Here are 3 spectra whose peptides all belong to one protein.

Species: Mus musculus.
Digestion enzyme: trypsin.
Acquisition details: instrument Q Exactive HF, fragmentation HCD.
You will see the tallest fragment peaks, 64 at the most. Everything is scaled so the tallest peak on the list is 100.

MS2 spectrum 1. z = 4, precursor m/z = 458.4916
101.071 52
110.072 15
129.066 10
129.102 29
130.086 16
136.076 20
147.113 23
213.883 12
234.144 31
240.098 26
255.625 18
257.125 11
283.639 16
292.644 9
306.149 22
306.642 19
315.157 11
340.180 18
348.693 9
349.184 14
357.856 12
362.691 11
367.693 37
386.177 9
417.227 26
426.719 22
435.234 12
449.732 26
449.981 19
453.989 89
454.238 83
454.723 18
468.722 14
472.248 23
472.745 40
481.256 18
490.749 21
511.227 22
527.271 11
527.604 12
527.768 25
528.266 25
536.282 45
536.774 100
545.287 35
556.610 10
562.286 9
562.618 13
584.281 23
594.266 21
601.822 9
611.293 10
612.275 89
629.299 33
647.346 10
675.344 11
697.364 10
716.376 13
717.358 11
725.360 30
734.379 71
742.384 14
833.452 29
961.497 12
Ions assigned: 147.11 = y1 +K; 234.14 = y2 +S; 647.35 = y5 +QRE; 734.38 = y6 +S; 367.69 = y6 2+; 833.45 = y7 +V; 417.23 = y7 2+; 961.50 = y8 +Q; 481.26 = y8 2+; 545.29 = y9 2+ +Q; 601.82 = y10 2+ +I; 435.23 = y11 3+ +T; 257.13 = b2 +QQ; 629.30 = b5 +RDT; 315.16 = b5 2+; 742.38 = b6 +I; 562.29 = b14 3+; 129.10 = y1-H2O; 130.09 = y1-NH3; 717.36 = y6-NH3; 472.25 = y8-H2O 2+; 472.75 = y8-NH3 2+; 536.28 = y9-H2O 2+; 536.77 = y9-NH3 2+; 240.10 = b2-NH3; 511.23 = b4-NH3; 255.63 = b4-H2O 2+; 611.29 = b5-H2O; 612.28 = b5-NH3; 306.15 = b5-H2O 2+; 306.64 = b5-NH3 2+; 725.36 = b6-NH3; 362.69 = b6-H2O 2+; 426.72 = b7-H2O 2+; 490.75 = b8-H2O 2+; 101.07 = a1; 453.99 = p-H2O 4+; 454.24 = p-NH3 4+; 562.62 = b14 3+ M+1
Putative peptide: QQRDTIQQVSQRESK - very strong, 99%

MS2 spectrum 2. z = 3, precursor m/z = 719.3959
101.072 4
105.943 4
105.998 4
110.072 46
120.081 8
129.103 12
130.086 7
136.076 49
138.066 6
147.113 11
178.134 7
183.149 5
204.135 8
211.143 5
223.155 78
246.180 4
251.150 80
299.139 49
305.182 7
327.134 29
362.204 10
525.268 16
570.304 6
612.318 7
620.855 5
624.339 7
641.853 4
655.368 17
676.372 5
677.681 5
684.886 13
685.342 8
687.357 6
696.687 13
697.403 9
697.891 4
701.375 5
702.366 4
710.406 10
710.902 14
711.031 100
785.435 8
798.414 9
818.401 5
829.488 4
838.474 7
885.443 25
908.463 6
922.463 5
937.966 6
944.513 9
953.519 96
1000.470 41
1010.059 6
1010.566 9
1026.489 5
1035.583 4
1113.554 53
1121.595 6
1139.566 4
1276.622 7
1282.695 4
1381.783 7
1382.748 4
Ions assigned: 147.11 = y1 +K; 204.14 = y2 +G; 305.18 = y3 +T; 362.20 = y4 +G; 525.27 = y5 +Y; 624.34 = y6 +V; 838.47 = y8 +TL; 1121.60 = y10 +PW; 953.52 = y17 2+; 1010.06 = y18 2+ +L; 251.15 = b2 +HL; 1035.58 = b9; 129.10 = y1-H2O; 130.09 = y1-NH3; 944.51 = y17-H2O 2+; 701.38 = b12-H2O 2+; 223.16 = a2; 183.15 = internal LP-CO; 211.14 = internal LP; 110.07 = H immonium; 136.08 = Y immonium; 1010.57 = y18 2+ M+1
Putative peptide: HLPPRTIGYPWTLVYGTGK - very strong, 99%

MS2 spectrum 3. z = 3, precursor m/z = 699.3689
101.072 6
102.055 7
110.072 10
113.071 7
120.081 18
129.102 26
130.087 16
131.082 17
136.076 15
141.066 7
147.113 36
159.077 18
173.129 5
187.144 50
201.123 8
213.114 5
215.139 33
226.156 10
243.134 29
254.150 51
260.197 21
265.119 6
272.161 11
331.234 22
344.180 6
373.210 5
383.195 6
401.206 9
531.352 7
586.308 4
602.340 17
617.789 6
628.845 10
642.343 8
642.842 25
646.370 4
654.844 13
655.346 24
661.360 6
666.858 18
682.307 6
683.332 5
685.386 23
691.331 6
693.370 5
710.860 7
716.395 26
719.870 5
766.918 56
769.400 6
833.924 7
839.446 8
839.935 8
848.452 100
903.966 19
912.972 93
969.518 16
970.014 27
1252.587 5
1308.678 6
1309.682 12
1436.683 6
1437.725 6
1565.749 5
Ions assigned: 147.11 = y1 +K; 260.20 = y2 +L; 331.23 = y3 +A; 531.35 = y5 +SI; 602.34 = y11 2+; 666.86 = y12 2+ +E; 716.40 = y13 2+ +V; 766.92 = y14 2+ +T; 848.45 = y15 2+ +Y; 912.97 = y16 2+ +E; 969.52 = y17 2+ +I; 159.08 = b2 +GT; 272.16 = b3 +I; 401.21 = b4 +E; 1565.75 = b14; 129.10 = y1-H2O; 130.09 = y1-NH3; 839.45 = y15-H2O 2+; 839.94 = y15-NH3 2+; 903.97 = y16-H2O 2+; 141.07 = b2-H2O; 254.15 = b3-H2O; 383.20 = b4-H2O; 617.79 = b11-NH3 2+; 131.08 = a2; 373.21 = a4; 693.37 = p-H2O 3+; 173.13 = internal TV-CO; 187.14 = internal TI-CO; 201.12 = internal TV; 215.14 = internal TI; 243.13 = internal IE; 265.12 = internal YT; 344.18 = internal TIE; 102.06 = E immonium; 136.08 = Y immonium; 970.01 = y17 2+ M+1
Putative peptide: GTIEYTVESRDSLNSIALK - very strong, 99%

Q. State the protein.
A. Oxidation resistance protein 1 (Oxr1, Q4KMM3).

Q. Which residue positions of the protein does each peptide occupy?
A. GTIEYTVESRDSLNSIALK (96-114), QQRDTIQQVSQRESK (509-523), HLPPRTIGYPWTLVYGTGK (718-736).

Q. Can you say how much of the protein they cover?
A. 53 of the 866 residues, or 6%.